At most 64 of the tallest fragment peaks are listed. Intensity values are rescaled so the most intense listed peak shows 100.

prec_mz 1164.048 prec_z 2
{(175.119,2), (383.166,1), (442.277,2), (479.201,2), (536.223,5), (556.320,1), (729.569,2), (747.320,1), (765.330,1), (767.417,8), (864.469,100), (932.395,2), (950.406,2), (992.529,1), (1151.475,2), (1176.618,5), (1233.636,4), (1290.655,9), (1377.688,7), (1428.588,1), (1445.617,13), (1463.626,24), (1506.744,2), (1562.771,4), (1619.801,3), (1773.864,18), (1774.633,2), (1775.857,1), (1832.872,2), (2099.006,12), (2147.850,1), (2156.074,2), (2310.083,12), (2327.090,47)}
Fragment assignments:
175.12  y1 +R
442.28  y4 +PGI
556.32  y6 +GG
767.42  y9 +PGG
864.47  y10 +P
992.53  y11 +Q
1176.62  y13 +PS
1233.64  y14 +G
1290.66  y15 +G
1377.69  y16 +S
1562.77  y19 +GGA
1619.80  y20 +G
1773.86  y22 +PG
2099.01  y27
383.17  b6
765.33  b12
950.41  b15 +GGA
1151.48  b18 +SGG
1463.63  b21 +PSQ
479.20  b8-H2O
536.22  b9-H2O
747.32  b12-H2O
932.40  b15-H2O
1445.62  b21-H2O
2327.09  prec
Peptide: GGGGPGGGGPGGGGASGGPSQPPGGGGPGIR (near certain)
PTMs: none
Chemical formula: C94H147N35O35
Backbone bonds with an ion: 15 of 30
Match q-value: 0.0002
Protein's organism: Mus musculus
Measured neutral mass: 2326.081 Da
Stretches of unproven order: P5-G6, P10-G11, G13-A15, P19-S20, P23-G25, P28-I30

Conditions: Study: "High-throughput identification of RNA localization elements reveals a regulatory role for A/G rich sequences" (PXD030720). Sample from Mus musculus. The sample: material: RNA pull-down eluate from differentiated neuronal cell lysate; extract: desthiobiotinylated RNA affinity purification. Protease for the digest: trypsin. Recorded on Q Exactive HF. Fragment m/z values are singly charged equivalents where a charge could be assigned, and as recorded otherwise.